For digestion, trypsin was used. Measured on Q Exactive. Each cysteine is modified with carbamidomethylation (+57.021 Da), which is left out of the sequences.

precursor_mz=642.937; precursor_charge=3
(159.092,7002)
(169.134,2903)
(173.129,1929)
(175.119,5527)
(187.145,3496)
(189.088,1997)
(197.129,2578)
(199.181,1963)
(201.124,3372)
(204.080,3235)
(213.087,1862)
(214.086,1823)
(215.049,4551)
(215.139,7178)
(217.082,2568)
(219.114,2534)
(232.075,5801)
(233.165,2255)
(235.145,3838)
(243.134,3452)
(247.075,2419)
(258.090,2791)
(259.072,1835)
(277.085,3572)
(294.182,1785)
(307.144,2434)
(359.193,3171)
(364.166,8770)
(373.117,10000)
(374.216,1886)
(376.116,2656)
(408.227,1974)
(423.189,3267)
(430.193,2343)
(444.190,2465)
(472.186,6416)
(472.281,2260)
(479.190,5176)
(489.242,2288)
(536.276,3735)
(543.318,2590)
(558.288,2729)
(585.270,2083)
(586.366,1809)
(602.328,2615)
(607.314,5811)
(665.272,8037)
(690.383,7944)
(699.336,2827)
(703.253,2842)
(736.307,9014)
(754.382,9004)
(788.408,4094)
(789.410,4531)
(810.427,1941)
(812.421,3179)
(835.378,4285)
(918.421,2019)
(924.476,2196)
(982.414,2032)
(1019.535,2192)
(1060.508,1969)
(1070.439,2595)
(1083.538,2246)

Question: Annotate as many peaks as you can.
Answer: imm(W) 159.092, a(2) 204.080, b(2) 232.075, y(2) 307.144, y(3) 364.166, int. PCD 373.117, int. PCDV 472.186, y(4) 479.190, int. PCDVL 585.270, y(5) 665.272, b(6) 703.253, y(6) 736.307, y(7) 835.378, y(8)-CH4SO 918.421, y(8) 982.414

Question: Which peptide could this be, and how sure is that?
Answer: ACPCDVLEM[Oxidation]VAWDGCK - near certain

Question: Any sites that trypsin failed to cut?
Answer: Zero missed sites.

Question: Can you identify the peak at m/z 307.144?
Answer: mz=307.144; ion=y(2); description=the last 2 residues (CK), charge 1+

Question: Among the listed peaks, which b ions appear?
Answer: b2 and b6.